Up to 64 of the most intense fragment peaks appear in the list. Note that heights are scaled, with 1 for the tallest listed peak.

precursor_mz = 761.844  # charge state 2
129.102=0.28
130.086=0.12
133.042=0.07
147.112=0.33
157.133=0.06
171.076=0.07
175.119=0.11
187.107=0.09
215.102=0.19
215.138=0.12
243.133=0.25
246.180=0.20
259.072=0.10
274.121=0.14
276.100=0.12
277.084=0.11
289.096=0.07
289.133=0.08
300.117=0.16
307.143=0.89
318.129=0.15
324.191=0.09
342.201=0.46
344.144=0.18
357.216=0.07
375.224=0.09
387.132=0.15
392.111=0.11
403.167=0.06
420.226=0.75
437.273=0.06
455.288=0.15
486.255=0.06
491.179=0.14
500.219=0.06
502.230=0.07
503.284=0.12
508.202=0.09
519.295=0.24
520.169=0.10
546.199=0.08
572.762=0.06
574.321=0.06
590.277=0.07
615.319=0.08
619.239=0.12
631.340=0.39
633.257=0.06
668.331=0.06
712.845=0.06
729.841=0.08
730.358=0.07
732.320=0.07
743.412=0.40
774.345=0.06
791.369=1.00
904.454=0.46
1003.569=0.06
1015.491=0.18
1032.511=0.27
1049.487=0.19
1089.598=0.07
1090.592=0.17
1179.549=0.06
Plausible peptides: {"VDEM[+15.9949]QIC[+57.0215]GAQEVK": 0.99}
Formula: C61H103N17O24S2
Calculated mass: 1521.6803 Da
Matched intensity: 45%
Bonds covered: 11 of 12
Protein: Neuronal membrane glycoprotein M6-b (100122772, A0A7M7G7P9)
Precursor neutral mass: 1521.673 Da
Stretches of unproven order: V1-D2
What each peak is:
129.102=0.28 = y1-18
130.086=0.12 = y1-17
133.042=0.07 = C(cam) immonium
147.112=0.33 = y1
157.133=0.06 = unassigned
171.076=0.07 = unassigned
175.119=0.11 = unassigned
187.107=0.09 = a2
215.102=0.19 = b2
215.138=0.12 = unassigned
243.133=0.25 = unassigned
246.180=0.20 = y2
259.072=0.10 = unassigned
274.121=0.14 = unassigned
276.100=0.12 = unassigned
277.084=0.11 = unassigned
289.096=0.07 = internal-C[+57.0215]GA
289.133=0.08 = unassigned
300.117=0.16 = unassigned
307.143=0.89 = unassigned
318.129=0.15 = unassigned
324.191=0.09 = unassigned
342.201=0.46 = unassigned
344.144=0.18 = b3
357.216=0.07 = y3-18
375.224=0.09 = y3
387.132=0.15 = unassigned
392.111=0.11 = internal-DEM[+15.9949]
403.167=0.06 = unassigned
420.226=0.75 = unassigned
437.273=0.06 = unassigned
455.288=0.15 = unassigned
486.255=0.06 = y4-17
491.179=0.14 = b4
500.219=0.06 = unassigned
502.230=0.07 = unassigned
503.284=0.12 = y4
508.202=0.09 = unassigned
519.295=0.24 = unassigned
520.169=0.10 = internal-DEM[+15.9949]Q
546.199=0.08 = unassigned
572.762=0.06 = unassigned
574.321=0.06 = y5
590.277=0.07 = y10^2+
615.319=0.08 = unassigned
619.239=0.12 = b5
631.340=0.39 = y6
633.257=0.06 = unassigned
668.331=0.06 = unassigned
712.845=0.06 = unassigned
729.841=0.08 = unassigned
730.358=0.07 = unassigned
732.320=0.07 = b6
743.412=0.40 = unassigned
774.345=0.06 = y7-17
791.369=1.00 = y7
904.454=0.46 = y8
1003.569=0.06 = unassigned
1015.491=0.18 = y9-17
1032.511=0.27 = y9
1049.487=0.19 = unassigned
1089.598=0.07 = unassigned
1090.592=0.17 = unassigned
1179.549=0.06 = y10

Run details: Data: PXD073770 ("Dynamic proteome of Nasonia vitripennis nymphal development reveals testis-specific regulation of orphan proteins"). Biological source: Nasonia vitripennis. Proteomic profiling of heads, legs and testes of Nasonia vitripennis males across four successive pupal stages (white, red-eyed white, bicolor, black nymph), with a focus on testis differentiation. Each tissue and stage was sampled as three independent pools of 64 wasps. Tissues crushed in liquid nitrogen, lysed in PBS with 0.1% SDS and protease inhibitors; 15 µg short-run SDS-PAGE, single band in-gel reduced, alkylated, trypsin-digested; label-free nanoLC-MS/MS on Q Exactive HF. Peptides were generated by digestion with trypsin. The mass spectrometer was Q Exactive HF.